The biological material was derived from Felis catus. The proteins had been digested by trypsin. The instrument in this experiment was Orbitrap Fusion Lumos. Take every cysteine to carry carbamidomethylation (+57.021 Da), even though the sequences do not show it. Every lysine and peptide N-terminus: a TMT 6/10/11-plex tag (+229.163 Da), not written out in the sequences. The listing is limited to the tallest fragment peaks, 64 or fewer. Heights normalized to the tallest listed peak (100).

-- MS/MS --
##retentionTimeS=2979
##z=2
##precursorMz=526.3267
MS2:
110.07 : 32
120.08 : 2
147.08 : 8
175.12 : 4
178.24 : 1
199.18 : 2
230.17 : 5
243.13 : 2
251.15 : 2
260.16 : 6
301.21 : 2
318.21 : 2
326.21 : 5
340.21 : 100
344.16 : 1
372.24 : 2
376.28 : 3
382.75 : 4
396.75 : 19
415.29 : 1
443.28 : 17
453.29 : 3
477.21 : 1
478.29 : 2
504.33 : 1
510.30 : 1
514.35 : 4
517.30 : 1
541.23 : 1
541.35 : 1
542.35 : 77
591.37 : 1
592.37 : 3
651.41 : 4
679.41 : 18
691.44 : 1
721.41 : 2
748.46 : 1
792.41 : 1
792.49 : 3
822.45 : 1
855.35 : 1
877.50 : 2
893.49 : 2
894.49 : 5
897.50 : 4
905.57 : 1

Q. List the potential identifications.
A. {"AAAVHLLQ": 0.99}

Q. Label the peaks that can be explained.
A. imm(H) (110.07) | y1 (147.08) | intact tag (230.17) | y2-NH3 (243.13) | int. HL (251.15) | y2 (260.16) | b1 (301.21) | b5 2+ (340.21) | b2 (372.24) | b6 2+ (396.75) | a3 (415.29) | b3 (443.28) | b7 2+ (453.29) | y4 (510.30) | a4 (514.35) | b4 (542.35) | a5 (651.41) | b5 (679.41) | b6 (792.49) | b7 (905.57)